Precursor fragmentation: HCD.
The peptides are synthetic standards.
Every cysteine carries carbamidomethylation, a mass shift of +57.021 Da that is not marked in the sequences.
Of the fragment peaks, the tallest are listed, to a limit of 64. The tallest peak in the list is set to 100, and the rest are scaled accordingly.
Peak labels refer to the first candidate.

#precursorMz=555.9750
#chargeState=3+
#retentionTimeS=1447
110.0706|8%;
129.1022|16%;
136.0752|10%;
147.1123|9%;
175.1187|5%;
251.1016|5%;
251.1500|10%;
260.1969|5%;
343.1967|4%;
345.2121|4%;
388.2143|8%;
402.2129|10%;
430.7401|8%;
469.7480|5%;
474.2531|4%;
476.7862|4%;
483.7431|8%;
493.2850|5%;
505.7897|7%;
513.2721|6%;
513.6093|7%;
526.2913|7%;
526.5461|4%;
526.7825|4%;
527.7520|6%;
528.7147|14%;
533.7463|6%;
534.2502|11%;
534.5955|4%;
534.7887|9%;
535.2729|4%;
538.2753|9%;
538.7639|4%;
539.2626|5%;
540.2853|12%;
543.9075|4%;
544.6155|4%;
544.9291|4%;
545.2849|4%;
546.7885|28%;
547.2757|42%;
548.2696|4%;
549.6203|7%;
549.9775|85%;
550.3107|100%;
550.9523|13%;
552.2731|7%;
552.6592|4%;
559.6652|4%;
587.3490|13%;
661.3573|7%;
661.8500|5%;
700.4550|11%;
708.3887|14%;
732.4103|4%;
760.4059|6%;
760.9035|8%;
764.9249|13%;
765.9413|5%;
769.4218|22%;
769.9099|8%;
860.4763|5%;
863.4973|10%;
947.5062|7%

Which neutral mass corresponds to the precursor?
1664.903 Da, the result of (m/z minus 1.00728) times 3.

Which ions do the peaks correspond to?
147.11: y1, 345.21: y3, 587.35: y5, 863.50: y7, 505.79: y8(2+), 708.39: y11(2+), 764.92: y12(2+), 251.15: b2, 493.29: b4, 402.21: b6(2+), 483.74: b7(2+), 540.29: b8(2+), 661.36: b10(2+), 760.41: b12(2+), 129.10: y1-18, 110.07: imm. H, 136.08: imm. Y, 760.90: b12(2+) M+1

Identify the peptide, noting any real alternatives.
HLNKYFYLNKPTK
Assignment confidence: firm

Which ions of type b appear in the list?
b2, b4, b6, b7, b8, b10 and b12.

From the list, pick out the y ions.
y1, y3, y5, y7, y8, y11 and y12.

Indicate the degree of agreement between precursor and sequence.
Using the theoretical m/z of 555.9752, one obtains an error of -0.4 ppm.

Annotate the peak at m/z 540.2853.
That's b8(2+) at m/z 540.2853, in other words the first 8 residues (HLNKYFYL), charge 2+.